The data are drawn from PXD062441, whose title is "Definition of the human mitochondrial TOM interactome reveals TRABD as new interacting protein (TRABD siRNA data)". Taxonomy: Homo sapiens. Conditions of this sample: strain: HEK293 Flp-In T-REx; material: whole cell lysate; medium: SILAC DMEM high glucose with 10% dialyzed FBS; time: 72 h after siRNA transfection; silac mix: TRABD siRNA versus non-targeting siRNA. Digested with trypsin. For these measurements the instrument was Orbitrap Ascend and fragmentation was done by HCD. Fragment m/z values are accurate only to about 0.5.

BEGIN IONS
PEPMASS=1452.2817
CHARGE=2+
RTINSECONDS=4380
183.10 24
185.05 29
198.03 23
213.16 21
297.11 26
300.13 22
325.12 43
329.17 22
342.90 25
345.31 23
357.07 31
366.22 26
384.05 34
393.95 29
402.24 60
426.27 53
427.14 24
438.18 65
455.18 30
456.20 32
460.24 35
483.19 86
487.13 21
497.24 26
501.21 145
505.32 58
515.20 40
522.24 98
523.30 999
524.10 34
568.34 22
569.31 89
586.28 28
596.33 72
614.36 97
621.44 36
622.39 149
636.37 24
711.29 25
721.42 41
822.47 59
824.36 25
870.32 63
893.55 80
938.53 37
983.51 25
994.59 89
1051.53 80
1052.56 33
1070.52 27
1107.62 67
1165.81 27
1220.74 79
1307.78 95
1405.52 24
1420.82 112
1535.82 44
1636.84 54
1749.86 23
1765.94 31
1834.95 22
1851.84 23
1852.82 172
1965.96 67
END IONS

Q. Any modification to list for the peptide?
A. Yes, this peptide has a heavy SILAC label on R29.

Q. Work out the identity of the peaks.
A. 523.30 (y5), 1852.82 (y18), 622.39 (y6), 501.21 (b6), 1420.82 (y14), 614.36 (b7), 1307.78 (y13), 994.59 (y10), 483.19 (b6-18), 893.55 (y9), 1051.53 (b11), 1220.74 (y12), 596.33 (b7-18), 1107.62 (y11), 1965.96 (y19), 822.47 (y8), 505.32 (y5-18), 1636.84 (y16), 426.27 (y4), 1535.82 (y15), 721.42 (y7), 938.53 (b10), 1052.56 (b11 M+1), 1765.94 (y17), 185.05 (y1), 586.28 (a7), 297.11 (b4-18), 711.29 (b8), 824.36 (b9), 983.51 (y19^2), 1834.95 (y18-18), 329.17 (y3)

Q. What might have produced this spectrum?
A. VGSAADIPINISETDLSLLTATVVPPSGR(+10), 99%

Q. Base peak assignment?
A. m/z 523.30, ion y5, the last 5 residues (PPSGR), charge 1+.

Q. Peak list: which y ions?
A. y1, y3, y4, y5, y6, y7, y8, y9, y10, y11, y12, y13, y14, y15, y16, y17, y18 and y19.

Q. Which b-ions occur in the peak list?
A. b6, b7, b8, b9, b10 and b11.

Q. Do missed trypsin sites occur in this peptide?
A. None.